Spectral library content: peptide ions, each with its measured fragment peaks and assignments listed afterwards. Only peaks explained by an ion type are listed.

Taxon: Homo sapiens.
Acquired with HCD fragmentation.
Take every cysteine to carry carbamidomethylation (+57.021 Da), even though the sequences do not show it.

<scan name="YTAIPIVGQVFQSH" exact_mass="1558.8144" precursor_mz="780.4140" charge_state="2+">
<peaks>
<pt mz="101.071" intensity="107" ion="Q immonium"/>
<pt mz="136.076" intensity="141" ion="Y immonium"/>
<pt mz="156.076" intensity="74" ion="y1+"/>
<pt mz="183.149" intensity="193" ion="internal IP-CO"/>
<pt mz="211.144" intensity="168" ion="internal IP"/>
<pt mz="237.123" intensity="89" ion="a2+"/>
<pt mz="243.109" intensity="84" ion="y2+"/>
<pt mz="247.108" intensity="649" ion="b2-H2O+"/>
<pt mz="265.118" intensity="151" ion="b2+"/>
<pt mz="285.156" intensity="63" ion="internal VGQ"/>
<pt mz="310.213" intensity="78" ion="internal PIV"/>
<pt mz="318.145" intensity="999" ion="b3-H2O+"/>
<pt mz="336.155" intensity="318" ion="b3+"/>
<pt mz="371.168" intensity="54" ion="y3+"/>
<pt mz="421.244" intensity="140" ion="a4+"/>
<pt mz="449.240" intensity="37" ion="b4+"/>
<pt mz="495.294" intensity="92" ion="internal PIVGQ"/>
<pt mz="518.234" intensity="148" ion="y4+"/>
<pt mz="556.293" intensity="54" ion="y10++"/>
<pt mz="594.364" intensity="119" ion="internal PIVGQV"/>
<pt mz="617.304" intensity="90" ion="y5+"/>
<pt mz="802.384" intensity="156" ion="y7+"/>
<pt mz="901.454" intensity="186" ion="y8+"/>
<pt mz="1094.565" intensity="50" ion="y10-NH3+"/>
<pt mz="1111.589" intensity="584" ion="y10+"/>
</peaks>
</scan>
ID confidence: 0.99